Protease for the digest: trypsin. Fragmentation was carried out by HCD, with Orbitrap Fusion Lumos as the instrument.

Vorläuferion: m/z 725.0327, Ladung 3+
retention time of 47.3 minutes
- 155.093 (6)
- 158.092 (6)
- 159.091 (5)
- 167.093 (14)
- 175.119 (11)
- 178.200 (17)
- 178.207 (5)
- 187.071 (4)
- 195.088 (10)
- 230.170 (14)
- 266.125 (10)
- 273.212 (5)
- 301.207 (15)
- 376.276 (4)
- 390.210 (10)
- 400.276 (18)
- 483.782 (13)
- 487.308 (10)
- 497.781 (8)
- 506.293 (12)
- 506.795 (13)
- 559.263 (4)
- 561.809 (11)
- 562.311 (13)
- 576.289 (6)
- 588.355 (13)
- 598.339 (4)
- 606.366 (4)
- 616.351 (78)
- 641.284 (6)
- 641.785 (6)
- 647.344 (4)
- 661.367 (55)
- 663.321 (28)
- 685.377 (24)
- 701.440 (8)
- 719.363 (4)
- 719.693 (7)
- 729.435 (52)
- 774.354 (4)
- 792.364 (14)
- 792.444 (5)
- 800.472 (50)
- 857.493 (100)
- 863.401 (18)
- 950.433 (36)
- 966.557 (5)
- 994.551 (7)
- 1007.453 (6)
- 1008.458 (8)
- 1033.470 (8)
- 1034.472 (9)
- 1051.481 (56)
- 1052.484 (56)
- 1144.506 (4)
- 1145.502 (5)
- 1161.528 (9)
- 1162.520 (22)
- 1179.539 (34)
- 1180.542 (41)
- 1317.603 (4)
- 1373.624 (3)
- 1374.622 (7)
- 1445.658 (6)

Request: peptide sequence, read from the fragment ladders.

In neutral form, the 3+ precursor at m/z 725.0327 has a mass of 2172.076 Da.

We read the y series from the C-terminus, starting from water plus a proton (19.018):
y1 175.119: +156.101 = R
y? 390.210: +215.091 = maybe N + T, or Q + S; order not shown
y? 576.289: +186.079 = W
y? 663.321: +87.032 = S
y? 792.364: +129.043 = E
y? 863.401: +71.037 = A
y? 950.433: +87.032 = S
y? 1051.481: +101.048 = T
y? 1179.539: +128.058 = Q
y? 1373.624: +194.085 = maybe G + H; order not shown
The last y ion falls 799.46 short of MH+, which corresponds to residues left unassigned

b ions in order from the N-terminus, measured from a proton (1.007):
b1 301.207: +300.200 = A with the terminal +229.16
b2 400.276: +99.069 = V
b3 487.308: +87.032 = S
b4 616.351: +129.043 = E
b5 729.435: +113.084 = L/I
b6 800.472: +71.037 = A
b7 857.493: +57.021 = G
b8 994.551: +137.058 = H

From these steps alone: [TMT6plex]-AVSELAGHQTSAESW<gap 215.091>R. Mass does not tell L from I, so L stands for either.

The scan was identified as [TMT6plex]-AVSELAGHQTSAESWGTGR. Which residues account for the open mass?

215.091 = GTG (calculated 215.091)
Total: 2172.076 Da calculated, 2172.076 Da from the precursor.

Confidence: very strong, 99%
Matched peaks: 857.493 = b7, 616.351 = b4, 1052.484 = y10 isotope, 1051.481 = y10, 729.435 = b5, 800.472 = b6, 1180.542 = y11 isotope, 950.433 = y9, 1179.539 = y11, 663.321 = y6, 1162.520 = y11-NH3, 400.276 = b2, 863.401 = y8, 301.207 = b1, 167.093 = internal GH-CO, 792.364 = y7, 230.170 = whole tag, 588.355 = a4, 562.311 = b9++ isotope, 561.809 = b9++, 175.119 = y1, 195.088 = internal GH, 487.308 = b3, 390.210 = y4, 266.125 = internal HQ, 1161.528 = y11-H2O, 1034.472 = y10-H2O isotope, 701.440 = a5, 497.781 = b8++, 1033.470 = y10-H2O, 719.693 = precursor-NH3+++ isotope, 994.551 = b8, 576.289 = y5, 158.092 = y1-NH3, 966.557 = a8, 159.091 = immonium W, 273.212 = a1, 719.363 = precursor-NH3+++, 598.339 = b4-H2O, 559.263 = y5-NH3, 774.354 = y7-H2O, 1373.624 = y13